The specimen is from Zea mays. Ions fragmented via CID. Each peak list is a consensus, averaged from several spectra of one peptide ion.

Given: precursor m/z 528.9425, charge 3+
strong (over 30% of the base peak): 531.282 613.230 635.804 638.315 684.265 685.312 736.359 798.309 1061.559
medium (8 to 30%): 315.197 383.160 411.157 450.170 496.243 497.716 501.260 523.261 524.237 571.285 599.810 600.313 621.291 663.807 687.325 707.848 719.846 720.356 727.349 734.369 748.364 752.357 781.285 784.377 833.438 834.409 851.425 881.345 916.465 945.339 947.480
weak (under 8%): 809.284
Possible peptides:
1. LGTDHPIVNHGEPAK: 0.99
Modified residues: none | Molecular formula: C69H109N21O22 | Calculated monoisotopic mass: 1583.8056 Da | Explained intensity: 58% | Residues the ladder does not order: T3-D4, P13-A14
Fragment annotation: 736.359 is y14(2+), 531.282 is y10(2+), 635.804 is b12(2+), 1061.559 is y10, 638.315 is y6, 315.197 is y3, 524.237 is b5, 496.243 is a5, 501.260 is y5, 727.349 is y14-H2O(2+), 752.357 is y7, 411.157 is internal-GTDH, 851.425 is y8, 734.369 is b7, 523.261 is precursor-NH3(3+), 600.313 is y11(2+)+i, 599.810 is y11(2+), 833.438 is b8, 947.480 is b9, 720.356 is b14(2+)+i, 621.291 is b6, 707.848 is y13(2+), 719.846 is b14(2+), 571.285 is b11(2+)